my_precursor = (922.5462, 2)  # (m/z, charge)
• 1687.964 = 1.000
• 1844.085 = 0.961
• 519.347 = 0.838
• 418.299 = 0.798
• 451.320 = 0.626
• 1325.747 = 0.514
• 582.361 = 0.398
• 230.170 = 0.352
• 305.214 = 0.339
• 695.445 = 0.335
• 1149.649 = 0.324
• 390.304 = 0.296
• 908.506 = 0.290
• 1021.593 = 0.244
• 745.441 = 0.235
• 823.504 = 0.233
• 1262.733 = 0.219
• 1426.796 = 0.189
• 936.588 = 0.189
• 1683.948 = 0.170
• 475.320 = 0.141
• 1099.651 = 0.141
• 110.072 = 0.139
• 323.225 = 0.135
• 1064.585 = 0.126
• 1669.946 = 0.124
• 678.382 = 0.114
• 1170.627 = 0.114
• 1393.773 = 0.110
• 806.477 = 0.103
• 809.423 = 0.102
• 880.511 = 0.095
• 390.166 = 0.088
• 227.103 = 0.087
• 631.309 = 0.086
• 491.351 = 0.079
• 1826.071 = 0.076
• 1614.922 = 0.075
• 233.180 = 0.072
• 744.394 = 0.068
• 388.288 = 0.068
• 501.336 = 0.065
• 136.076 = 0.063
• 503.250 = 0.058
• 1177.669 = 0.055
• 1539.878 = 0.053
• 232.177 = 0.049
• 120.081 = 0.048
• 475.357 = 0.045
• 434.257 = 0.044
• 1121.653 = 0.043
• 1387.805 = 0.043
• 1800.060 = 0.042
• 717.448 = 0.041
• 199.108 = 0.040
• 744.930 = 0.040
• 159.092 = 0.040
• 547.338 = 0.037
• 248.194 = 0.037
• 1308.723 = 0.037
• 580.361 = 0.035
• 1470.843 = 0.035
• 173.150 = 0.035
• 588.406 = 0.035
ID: [TMTpro]-LTPEYLQLMK[TMTpro] (confidence 0.99)
Modified residues: a TMTpro tag on the N-terminus and a TMTpro tag on K10; Chemical formula: C73[13C]14H144N14[15N]4O22S; Theoretical neutral mass: 1843.0774 Da; Precursor error: +0.2 ppm; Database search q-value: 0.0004; Protein's organism: Python bivittatus
Marked peaks:
* 1844.09 = prec
* 519.35 = b2
* 418.30 = b1
* 451.32 = y1
* 1325.75 = y8
* 582.36 = y2
* 305.21 = cleaved tag
* 695.45 = y3
* 1149.65 = b7
* 390.30 = a1
* 908.51 = b5
* 1021.59 = b6
* 745.44 = b4
* 823.50 = y4
* 1262.73 = b8
* 1426.80 = y9
* 936.59 = y5
* 1099.65 = y6
* 1393.77 = b9
* 806.48 = y4-NH3
* 880.51 = a5
* 390.17 = int(PEY)
* 227.10 = int(PE)
* 631.31 = int(PEYLQ)
* 491.35 = a2
* 744.39 = int(PEYLQL)
* 501.34 = b2-H2O
* 136.08 = immonium Y
* 503.25 = int(PEYL)
* 1121.65 = a7
* 717.45 = a4
* 199.11 = int(TP)
* 1308.72 = y8-NH3
* 588.41 = a3

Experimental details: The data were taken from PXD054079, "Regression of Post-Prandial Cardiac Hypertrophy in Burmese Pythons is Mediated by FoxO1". The biological material was derived from Python bivittatus. Protein digestion was performed with trypsin. MS/MS acquired on Q Exactive HF-X. These are deconvoluted peaks, so an ion of higher charge, the precursor included, can appear at its 1+ m/z.